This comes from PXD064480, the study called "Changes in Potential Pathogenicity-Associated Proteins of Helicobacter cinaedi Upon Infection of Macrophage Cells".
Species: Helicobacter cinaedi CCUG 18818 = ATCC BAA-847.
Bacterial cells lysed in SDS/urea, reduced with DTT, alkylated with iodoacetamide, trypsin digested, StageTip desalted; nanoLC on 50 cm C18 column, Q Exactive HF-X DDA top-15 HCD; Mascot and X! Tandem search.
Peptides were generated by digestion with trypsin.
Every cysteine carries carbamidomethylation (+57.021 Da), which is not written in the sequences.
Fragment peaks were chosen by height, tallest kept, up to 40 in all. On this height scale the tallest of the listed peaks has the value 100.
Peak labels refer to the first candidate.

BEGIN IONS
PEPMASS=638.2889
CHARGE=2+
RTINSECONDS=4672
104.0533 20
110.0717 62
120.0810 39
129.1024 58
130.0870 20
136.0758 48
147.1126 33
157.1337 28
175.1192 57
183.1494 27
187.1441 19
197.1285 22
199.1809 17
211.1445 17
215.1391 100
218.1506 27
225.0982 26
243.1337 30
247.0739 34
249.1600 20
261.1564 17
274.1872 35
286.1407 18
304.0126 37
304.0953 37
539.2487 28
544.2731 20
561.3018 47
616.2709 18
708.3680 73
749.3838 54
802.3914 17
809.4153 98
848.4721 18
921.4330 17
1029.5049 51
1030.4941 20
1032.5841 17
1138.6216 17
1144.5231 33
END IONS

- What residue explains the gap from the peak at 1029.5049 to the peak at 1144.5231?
  gap=115.0182; residue=aspartate (D); residue mass=115.0269

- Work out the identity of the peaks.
  175.1192 = y1 +R | 274.1872 = y2 +V | 561.3018 = y5 +ASE | 708.3680 = y6 +F | 809.4153 = y7 +T | 1029.5049 = y9 +GY | 1144.5231 = y10 +D | 247.0739 = b2 +MD | 304.0953 = b3 +G | 544.2731 = y5-17 | 104.0533 = Imm-M | 120.0810 = Imm-F | 136.0758 = Imm-Y

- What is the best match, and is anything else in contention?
  MDGYTFASEVR
P(correct): 0.99

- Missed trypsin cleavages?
  Zero.

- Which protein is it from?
  histidine kinase (cheA, A0AAI8QHY6), residues 722 to 732.

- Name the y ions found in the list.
  y1, y2, y5, y6, y7, y9 and y10.